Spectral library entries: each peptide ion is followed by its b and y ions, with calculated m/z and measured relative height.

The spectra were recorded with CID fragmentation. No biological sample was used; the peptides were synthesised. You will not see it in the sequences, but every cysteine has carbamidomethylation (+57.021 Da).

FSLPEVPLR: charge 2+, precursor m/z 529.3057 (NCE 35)
```
* 235.108 (70) (b2+)
* 348.192 (50) (b3+)
* 355.713 (350) (y6++)
* 385.256 (80) (y3+)
* 412.255 (370) (y7++)
* 455.771 (20) (y8++)
* 484.324 (50) (y4+)
* 613.367 (40) (y5+)
* 673.356 (50) (b6+)
* 710.420 (999) (y6+)
* 823.504 (70) (y7+)
* 910.536 (10) (y8+)
```

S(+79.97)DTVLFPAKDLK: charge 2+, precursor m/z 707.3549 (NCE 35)
```
* 260.197 (500) (y2+)
* 283.033 (20) (b2+)
* 375.224 (40) (y3+)
* 384.080 (80) (b3+)
* 409.742 (10) (y7++)
* 466.284 (50) (y8++)
* 483.149 (90) (b4+)
* 503.319 (30) (y4+)
* 515.818 (80) (y9++)
* 566.342 (699) (y10++)
* 574.356 (30) (y5+)
* 596.233 (100) (b5+)
* 623.856 (280) (y11++)
* 634.302 (20) (b11++)
* 671.409 (999) (y6+)
* 743.301 (60) (b6+)
* 818.477 (689) (y7+)
* 931.561 (440) (y8+)
* 1030.630 (110) (y9+)
* 1039.486 (20) (b9+)
* 1154.513 (480) (b10+)
* 1267.597 (110) (b11+)
```

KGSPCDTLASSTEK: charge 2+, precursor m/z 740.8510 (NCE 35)
```
* 273.156 (87) (b3+)
* 276.155 (87) (y2+)
* 377.203 (130) (y3+)
* 464.235 (195) (y4+)
* 465.721 (65) (b9++)
* 509.237 (87) (b10++)
* 530.239 (65) (b5+)
* 551.267 (391) (y5+)
* 552.753 (65) (b11++)
* 604.777 (782) (y11++)
* 622.304 (413) (y6+)
* 645.266 (782) (b6+)
* 648.293 (304) (y12++)
* 667.798 (87) (b13++)
* 676.804 (43) (y13++)
* 735.388 (87) (y7+)
* 746.314 (22) (b7+)
* 836.436 (999) (y8+)
* 859.398 (261) (b8+)
* 930.435 (478) (b9+)
* 951.463 (282) (y9+)
* 1017.467 (261) (b10+)
* 1104.499 (130) (b11+)
* 1111.494 (217) (y10+)
* 1205.547 (195) (b12+)
* 1208.546 (956) (y11+)
* 1295.578 (152) (y12+)
* 1334.589 (478) (b13+)
* 1352.600 (825) (y13+)
```

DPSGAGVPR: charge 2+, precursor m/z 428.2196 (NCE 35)
```
* 175.119 (129) (y1+)
* 213.087 (419) (b2+)
* 250.153 (64) (y5++)
* 272.172 (902) (y2+)
* 300.119 (612) (b3+)
* 322.180 (322) (y7++)
* 357.140 (644) (b4+)
* 371.240 (999) (y3+)
* 485.199 (129) (b6+)
* 499.299 (741) (y5+)
* 556.320 (934) (y6+)
* 584.267 (870) (b7+)
* 643.352 (451) (y7+)
* 681.320 (32) (b8+)
* 740.405 (97) (y8+)
```

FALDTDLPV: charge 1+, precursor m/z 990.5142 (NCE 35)
```
* 447.224 (50) (b4+)
* 548.271 (40) (b5+)
* 659.325 (20) (y6+)
* 663.298 (170) (b6+)
* 772.409 (20) (y7+)
* 776.383 (999) (b7+)
* 873.435 (180) (b8+)
```

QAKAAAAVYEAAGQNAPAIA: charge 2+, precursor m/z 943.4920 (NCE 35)
```
* 371.229 (320) (y4+)
* 399.235 (20) (b4+)
* 442.266 (100) (y5+)
* 470.272 (50) (b5+)
* 541.309 (100) (b6+)
* 556.309 (50) (y6+)
* 612.346 (140) (b7+)
* 665.841 (10) (b14++)
* 684.367 (30) (y7+)
* 711.415 (509) (b8+)
* 722.863 (60) (b15++)
* 741.389 (170) (y8+)
* 758.381 (230) (b16++)
* 806.908 (90) (b17++)
* 812.426 (160) (y9+)
* 842.426 (300) (b18++)
* 843.944 (150) (y18++)
* 874.478 (250) (b9+)
* 879.463 (60) (y19++)
* 883.463 (180) (y10+)
* 898.968 (999) (b19++)
* 1003.521 (240) (b10+)
* 1012.506 (150) (y11+)
* 1074.558 (220) (b11+)
* 1145.595 (380) (b12+)
* 1175.569 (410) (y12+)
* 1202.616 (70) (b13+)
* 1274.638 (80) (y13+)
* 1330.675 (160) (b14+)
* 1345.675 (50) (y14+)
* 1416.712 (30) (y15+)
* 1444.718 (100) (b15+)
* 1487.749 (10) (y16+)
* 1515.755 (619) (b16+)
```